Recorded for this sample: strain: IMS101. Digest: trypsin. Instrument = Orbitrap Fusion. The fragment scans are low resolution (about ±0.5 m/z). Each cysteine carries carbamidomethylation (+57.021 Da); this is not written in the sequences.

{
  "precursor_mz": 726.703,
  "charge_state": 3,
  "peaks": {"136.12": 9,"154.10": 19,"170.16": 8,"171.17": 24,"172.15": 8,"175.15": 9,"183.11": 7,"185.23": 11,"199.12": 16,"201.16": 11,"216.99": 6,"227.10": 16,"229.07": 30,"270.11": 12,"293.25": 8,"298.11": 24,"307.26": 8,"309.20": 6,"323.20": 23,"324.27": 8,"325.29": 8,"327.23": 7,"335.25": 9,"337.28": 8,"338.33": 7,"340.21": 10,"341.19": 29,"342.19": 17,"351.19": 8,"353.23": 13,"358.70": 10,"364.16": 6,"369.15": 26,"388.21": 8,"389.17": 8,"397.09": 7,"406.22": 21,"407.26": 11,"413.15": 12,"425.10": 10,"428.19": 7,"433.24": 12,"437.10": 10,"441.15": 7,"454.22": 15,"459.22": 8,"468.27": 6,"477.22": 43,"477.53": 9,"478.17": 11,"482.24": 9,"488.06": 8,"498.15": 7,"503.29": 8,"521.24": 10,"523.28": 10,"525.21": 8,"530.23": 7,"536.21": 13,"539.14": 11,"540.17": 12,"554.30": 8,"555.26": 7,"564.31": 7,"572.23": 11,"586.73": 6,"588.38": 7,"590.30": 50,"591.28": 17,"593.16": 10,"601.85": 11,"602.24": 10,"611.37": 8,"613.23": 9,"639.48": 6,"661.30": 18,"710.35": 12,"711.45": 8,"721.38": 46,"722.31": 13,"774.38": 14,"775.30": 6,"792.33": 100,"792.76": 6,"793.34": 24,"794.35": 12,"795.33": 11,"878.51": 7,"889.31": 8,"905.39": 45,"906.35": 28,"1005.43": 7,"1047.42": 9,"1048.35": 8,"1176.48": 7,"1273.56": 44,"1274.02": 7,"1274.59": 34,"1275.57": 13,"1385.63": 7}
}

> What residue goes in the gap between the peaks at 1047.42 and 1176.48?
Observed 129.06, residue mass 129.04, matched to glutamate (E).

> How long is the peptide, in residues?
It contains 20 residues.

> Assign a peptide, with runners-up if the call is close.
VGIYMPMIPEAAIAMLACAR, high

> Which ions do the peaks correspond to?
imm. Y (136.12); y1 (175.15); y2-NH3 (229.07); b3 (270.11); y3 (406.22); b4 (433.24); y4-H2O (459.22); y4 (477.22); a5 (536.21); b5 (564.31); y5-H2O (572.23); y5 (590.30); y5 M+1 (591.28); b11++ (601.85); b6 (661.30); y6 (721.38); y6 M+1 (722.31); b7-H2O or y7-H2O (774.38); y7 or b7 (792.33); y8 or b8 (905.39); y10 (1047.42); y11 (1176.48); y12 or b12 (1273.56)

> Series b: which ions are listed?
b3, b4, b5, b6 and b11.